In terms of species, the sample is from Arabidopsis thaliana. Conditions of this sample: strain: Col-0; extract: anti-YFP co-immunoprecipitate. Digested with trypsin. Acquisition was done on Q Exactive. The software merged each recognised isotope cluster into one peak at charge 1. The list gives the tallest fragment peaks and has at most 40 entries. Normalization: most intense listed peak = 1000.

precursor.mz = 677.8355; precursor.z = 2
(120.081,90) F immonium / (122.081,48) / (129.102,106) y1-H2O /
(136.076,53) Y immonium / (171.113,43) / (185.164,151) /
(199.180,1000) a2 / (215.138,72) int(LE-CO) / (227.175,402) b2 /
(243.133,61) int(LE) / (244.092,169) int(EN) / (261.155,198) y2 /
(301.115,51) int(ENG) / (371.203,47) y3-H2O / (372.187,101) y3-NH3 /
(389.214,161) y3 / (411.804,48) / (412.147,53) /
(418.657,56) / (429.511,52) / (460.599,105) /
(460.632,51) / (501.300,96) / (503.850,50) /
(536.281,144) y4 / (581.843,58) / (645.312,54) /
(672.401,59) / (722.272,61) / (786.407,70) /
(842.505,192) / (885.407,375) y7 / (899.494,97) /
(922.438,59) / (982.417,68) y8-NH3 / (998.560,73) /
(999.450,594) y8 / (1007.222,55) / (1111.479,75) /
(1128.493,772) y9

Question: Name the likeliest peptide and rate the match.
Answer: LLENGEYFQNK
P(correct): 99%

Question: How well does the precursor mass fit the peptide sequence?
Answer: Computed m/z 677.8355, giving 0.0 ppm error.

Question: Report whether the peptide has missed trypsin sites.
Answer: No missed sites.

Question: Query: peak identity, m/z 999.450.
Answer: The peak at m/z 999.450 comes from y8, that is, the last 8 residues (NGEYFQNK), charge 1+.

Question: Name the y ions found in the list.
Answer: y2, y3, y4, y7, y8 and y9.